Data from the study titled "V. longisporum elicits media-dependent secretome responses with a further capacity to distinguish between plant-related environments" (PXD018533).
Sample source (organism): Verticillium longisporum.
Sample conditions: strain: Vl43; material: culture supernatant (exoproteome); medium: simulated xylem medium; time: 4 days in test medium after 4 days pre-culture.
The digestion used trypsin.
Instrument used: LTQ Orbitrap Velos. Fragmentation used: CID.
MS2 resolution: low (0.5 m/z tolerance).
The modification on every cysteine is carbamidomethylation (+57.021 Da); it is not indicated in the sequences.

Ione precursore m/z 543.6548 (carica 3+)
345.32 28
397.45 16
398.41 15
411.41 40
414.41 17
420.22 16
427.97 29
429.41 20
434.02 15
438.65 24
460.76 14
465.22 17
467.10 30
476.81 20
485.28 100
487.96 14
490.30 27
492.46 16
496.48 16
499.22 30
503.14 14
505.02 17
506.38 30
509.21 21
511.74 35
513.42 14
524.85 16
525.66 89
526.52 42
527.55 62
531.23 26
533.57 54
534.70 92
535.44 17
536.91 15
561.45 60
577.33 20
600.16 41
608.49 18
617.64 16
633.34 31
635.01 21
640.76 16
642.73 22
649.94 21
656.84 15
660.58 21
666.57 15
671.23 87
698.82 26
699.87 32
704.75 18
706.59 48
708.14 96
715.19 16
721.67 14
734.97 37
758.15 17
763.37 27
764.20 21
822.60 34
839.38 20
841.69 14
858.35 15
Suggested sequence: TLQRPILFVTDGLR
Confidence: 99%
Modifications: none
Monoisotopic mass: 1627.9410 Da
Precursor neutral mass: 1627.943 Da
Peak assignments: 345.32 -> y3 | 561.45 -> y5 | 660.58 -> y6 | 708.14 -> y12^2 | 499.22 -> b4 | 822.60 -> b7 | 485.28 -> b8^2 | 534.70 -> b9^2